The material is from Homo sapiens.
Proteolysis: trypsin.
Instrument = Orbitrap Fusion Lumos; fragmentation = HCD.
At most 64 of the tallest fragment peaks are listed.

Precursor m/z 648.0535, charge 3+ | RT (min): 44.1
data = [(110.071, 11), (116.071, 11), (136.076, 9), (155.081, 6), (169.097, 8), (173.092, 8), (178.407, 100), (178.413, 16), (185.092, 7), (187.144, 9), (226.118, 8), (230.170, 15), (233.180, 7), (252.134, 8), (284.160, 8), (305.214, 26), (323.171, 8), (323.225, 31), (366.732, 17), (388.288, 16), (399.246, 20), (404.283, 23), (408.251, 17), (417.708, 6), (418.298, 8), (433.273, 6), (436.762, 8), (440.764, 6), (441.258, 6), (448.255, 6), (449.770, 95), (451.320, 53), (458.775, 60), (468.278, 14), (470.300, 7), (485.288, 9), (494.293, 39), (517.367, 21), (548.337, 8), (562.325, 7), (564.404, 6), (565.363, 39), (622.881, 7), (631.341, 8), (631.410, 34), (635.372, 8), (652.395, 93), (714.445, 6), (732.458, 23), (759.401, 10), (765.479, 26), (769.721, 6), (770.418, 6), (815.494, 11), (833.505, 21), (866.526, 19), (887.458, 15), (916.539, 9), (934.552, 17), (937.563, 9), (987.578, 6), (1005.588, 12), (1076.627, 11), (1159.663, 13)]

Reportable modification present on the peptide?
Yes, it is modified: a TMTpro tag on the N-terminus and a TMTpro tag on K13.

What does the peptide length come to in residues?
13 amino acid residues.

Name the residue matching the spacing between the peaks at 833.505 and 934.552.
Gap of 101.047 observed, consistent with residue mass 101.048 for threonine (T).

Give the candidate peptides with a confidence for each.
1) (+304.21)-VLNTTTAATLSNK(+304.21) | confident

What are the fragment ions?
tag ion 305.214; b1 404.283; y1 451.320; b2 517.367; y2-NH3 548.337; y2 565.363; b3 631.410; y3-NH3 635.372; y3 652.395; b4-H2O 714.445; b4 732.458; y4 765.479; b5-H2O 815.494; b5 833.505; y5 866.526; b6-H2O 916.539; b6 934.552; y6 937.563; b7-H2O 987.578; b7 1005.588; b8 1076.627; b9-H2O 1159.663

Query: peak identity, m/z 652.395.
You are looking at y3 at m/z 652.395, which corresponds to the last 3 residues (SNK), charge 1+.

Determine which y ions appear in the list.
y1, y2, y3, y4, y5 and y6.